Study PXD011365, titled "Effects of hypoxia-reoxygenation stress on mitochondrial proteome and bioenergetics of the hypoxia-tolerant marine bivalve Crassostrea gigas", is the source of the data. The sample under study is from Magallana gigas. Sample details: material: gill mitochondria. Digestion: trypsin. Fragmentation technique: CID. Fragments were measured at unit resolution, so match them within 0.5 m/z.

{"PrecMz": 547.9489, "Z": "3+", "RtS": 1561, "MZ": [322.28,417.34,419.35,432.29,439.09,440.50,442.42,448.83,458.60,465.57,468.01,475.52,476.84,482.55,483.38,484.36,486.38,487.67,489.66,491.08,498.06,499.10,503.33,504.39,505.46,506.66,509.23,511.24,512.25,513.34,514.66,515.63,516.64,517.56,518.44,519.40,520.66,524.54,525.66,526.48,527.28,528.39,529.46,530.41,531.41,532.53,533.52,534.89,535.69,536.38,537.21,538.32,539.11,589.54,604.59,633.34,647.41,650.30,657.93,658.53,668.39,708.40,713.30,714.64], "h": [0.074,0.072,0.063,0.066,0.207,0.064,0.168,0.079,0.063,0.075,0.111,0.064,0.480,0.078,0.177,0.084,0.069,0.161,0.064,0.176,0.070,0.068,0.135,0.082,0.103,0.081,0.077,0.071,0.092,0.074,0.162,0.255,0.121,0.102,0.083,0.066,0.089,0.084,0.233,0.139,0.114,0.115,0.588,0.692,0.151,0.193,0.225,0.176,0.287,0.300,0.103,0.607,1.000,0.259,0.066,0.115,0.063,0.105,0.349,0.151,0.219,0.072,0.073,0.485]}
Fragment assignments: 419.35 b7++, 442.42 y4+, 468.01 y8++, 476.84 y12+++, 487.67 b8++, 532.53 y9++, 536.38 b9++, 589.54 y10++, 657.93 y11++, 668.39 y6+, 708.40 b6+, 714.64 y12++
Assignment: TLIHNEEHPEPAVR
Estimated probability: 0.99
Elemental formula: C71H112N22O23 | Theoretical neutral mass: 1640.8271 Da | Precursor error: -1.3 ppm | Matched intensity: 26% | Cleavages seen: 9 of 13 | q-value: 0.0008 | Precursor neutral mass: 1640.825 Da | Order not fixed by the main ion series: T1-L2, P11-R14